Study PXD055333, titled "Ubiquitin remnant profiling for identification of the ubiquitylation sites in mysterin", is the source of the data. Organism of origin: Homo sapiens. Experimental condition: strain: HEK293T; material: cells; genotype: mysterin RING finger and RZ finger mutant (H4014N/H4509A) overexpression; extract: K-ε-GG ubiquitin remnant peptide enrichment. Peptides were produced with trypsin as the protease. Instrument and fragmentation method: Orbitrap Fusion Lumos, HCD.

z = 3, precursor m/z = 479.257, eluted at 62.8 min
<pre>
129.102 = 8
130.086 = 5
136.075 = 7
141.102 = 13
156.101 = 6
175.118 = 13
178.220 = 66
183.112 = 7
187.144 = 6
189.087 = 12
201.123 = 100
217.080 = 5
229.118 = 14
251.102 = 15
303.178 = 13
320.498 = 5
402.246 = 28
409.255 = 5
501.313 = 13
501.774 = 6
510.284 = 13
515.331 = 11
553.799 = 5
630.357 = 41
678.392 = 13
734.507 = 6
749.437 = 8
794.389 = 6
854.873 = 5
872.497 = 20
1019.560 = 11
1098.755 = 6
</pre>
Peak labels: 175.118: y1 +R, 303.178: y2 +Q, 402.246: y3 +V, 501.313: y4 +V, 630.357: y5 +E, 872.497: y6 +K[+114.0429], 1019.560: y7 +F, 510.284: y7 2+, 553.799: y8 2+ +S, 229.118: b2 +DI, 501.774: y7-NH3 2+, 201.123: a2, 189.087: internal TS
Peptide candidates:
#1 DITSFK[+114.0429]EVVQR: firm, 99%
Theoretical neutral mass: 1434.7467 Da
Intensity explained: 59%
From protein: Tetratricopeptide repeat protein 27 (TTC27, Q6P3X3)
Residues: 753-763
Observed mass: 1434.749 Da
Residues the ladder does not order: D1-I2